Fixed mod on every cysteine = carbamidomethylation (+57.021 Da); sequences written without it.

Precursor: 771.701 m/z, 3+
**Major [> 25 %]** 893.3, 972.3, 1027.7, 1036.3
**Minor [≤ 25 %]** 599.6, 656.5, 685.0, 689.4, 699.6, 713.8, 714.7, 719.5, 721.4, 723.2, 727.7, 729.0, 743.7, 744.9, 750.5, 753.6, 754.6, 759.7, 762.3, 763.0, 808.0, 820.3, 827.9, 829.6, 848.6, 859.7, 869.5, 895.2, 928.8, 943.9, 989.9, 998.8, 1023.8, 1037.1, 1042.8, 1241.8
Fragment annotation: 656.5: y5, 869.5: y7, 727.7: y12^2+, 827.9: y14^2+, 998.8: y17^2+, 829.6: b15^2+, 713.8: b13-H2O^2+, 820.3: b15-H2O^2+
First choice: SETPPFSINEENVNVDENIR(+10.01) (possible, 60%)

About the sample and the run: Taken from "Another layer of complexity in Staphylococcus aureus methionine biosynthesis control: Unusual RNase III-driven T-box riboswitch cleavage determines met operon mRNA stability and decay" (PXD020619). The sample was taken from Staphylococcus aureus subsp. aureus str. Newman. Digestion protease: trypsin. Acquired with CID fragmentation. Expect fragment mass errors of up to 0.5 m/z.